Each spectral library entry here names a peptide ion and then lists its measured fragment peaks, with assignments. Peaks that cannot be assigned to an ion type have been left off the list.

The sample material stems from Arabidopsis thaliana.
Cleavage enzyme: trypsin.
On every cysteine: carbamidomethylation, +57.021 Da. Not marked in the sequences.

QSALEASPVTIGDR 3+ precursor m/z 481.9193
169.133 24 internal PV-CO
175.118 19 y1
187.143 12 internal TI-CO
197.128 12 internal PV
215.138 7 internal TI
287.134 6 b3
347.167 31 y3
370.205 10 y7-H2O²⁺
379.213 27 y7²⁺
383.192 9 b4-NH3
460.250 22 y4
511.250 7 b5-H2O
529.261 8 b5
561.298 100 y5
582.283 8 b6-H2O
600.296 7 b6
660.366 23 y6
669.320 28 b7-H2O
687.331 14 b7
757.418 34 y7
Confidence: secure

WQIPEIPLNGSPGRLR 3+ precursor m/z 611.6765
159.091 16 imm(W)
175.119 2 y1
199.107 1 internal PE-CO
227.102 8 internal PE
287.150 3 a2
298.118 14 b2-NH3
315.145 31 b2
340.186 5 internal IPE
411.203 1 b3-NH3
428.229 5 b3
469.267 3 y13³⁺
525.297 2 y10-NH3²⁺
533.809 14 y10²⁺
590.350 11 y11²⁺
598.374 1 y5
654.871 3 y12²⁺
694.396 1 y13-H2O²⁺
694.887 5 y13-NH3²⁺
703.399 100 y13²⁺
742.431 1 y7
751.430 2 y14-NH3²⁺
759.941 34 y14²⁺
815.457 13 y15-NH3²⁺
823.969 5 y15²⁺
1049.581 5 y10-NH3
1066.608 6 y10
Confidence: secure